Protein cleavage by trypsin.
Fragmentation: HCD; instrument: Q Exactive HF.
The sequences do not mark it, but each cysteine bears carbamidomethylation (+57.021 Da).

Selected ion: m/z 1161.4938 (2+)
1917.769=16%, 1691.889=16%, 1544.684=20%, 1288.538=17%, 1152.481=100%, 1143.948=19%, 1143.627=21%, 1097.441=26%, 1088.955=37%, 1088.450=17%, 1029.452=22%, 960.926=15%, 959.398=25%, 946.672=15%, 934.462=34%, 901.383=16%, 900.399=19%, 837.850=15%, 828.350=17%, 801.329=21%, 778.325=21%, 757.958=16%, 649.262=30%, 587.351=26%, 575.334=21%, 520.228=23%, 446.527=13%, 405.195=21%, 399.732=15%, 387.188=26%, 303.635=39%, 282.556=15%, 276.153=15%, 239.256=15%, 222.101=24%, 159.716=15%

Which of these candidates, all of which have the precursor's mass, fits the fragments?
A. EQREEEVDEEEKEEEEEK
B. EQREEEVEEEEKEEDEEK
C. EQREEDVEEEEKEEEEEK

(B)

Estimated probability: 90%
Peak identities:
- 1152.481: p-H2O²⁺
- 1088.955: b17²⁺ iso1
- 649.262: y5
- 387.188: y3-H2O
- 959.398: b15²⁺
- 520.228: y4
- 1029.452: b8
- 405.195: y3
- 778.325: y6
- 801.329: b6
- 1544.684: b12
- 900.399: b7
- 828.350: b13-H2O²⁺
- 1088.450: b17²⁺
- 1917.769: b15
- 276.153: y2